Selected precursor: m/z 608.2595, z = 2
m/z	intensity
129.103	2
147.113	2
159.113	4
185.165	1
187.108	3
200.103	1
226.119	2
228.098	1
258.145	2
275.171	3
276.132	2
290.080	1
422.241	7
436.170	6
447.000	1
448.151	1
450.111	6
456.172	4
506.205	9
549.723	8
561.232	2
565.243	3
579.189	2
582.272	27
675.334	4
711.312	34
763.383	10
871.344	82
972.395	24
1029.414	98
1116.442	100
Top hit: VSGTC(+57.02)EC(+57.02)FQK
ID confidence: very strong
Other contenders: none
Theoretical neutral mass: 1214.5060 Da | Explained intensity: 93% | Bond coverage: 9 of 9 | Peptide ends: one end was not made by the enzyme | Order taken from the database: none
Explained peaks:
* 129.103 = y1-H2O
* 147.113 = y1
* 159.113 = a2
* 187.108 = b2
* 226.119 = b3-H2O
* 258.145 = y2-NH3
* 275.171 = y2
* 276.132 = FQ internal
* 290.080 = C(+57.02)E internal
* 422.241 = y3
* 448.151 = GTC(+57.02)E internal
* 450.111 = C(+57.02)EC(+57.02) internal
* 506.205 = y8-H2O 2+
* 549.723 = y9-H2O 2+
* 565.243 = y4-NH3
* 582.272 = y4
* 711.312 = y5
* 871.344 = y6
* 972.395 = y7
* 1029.414 = y8
* 1116.442 = y9

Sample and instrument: Taxonomy: Homo sapiens. Recorded for this sample: clinical group: ovarian cancer metastasis; extract: ECM enrichment, urea solubilization, trypsin digest. Cleavage enzyme: trypsin. Mass spectrometer: Q Exactive.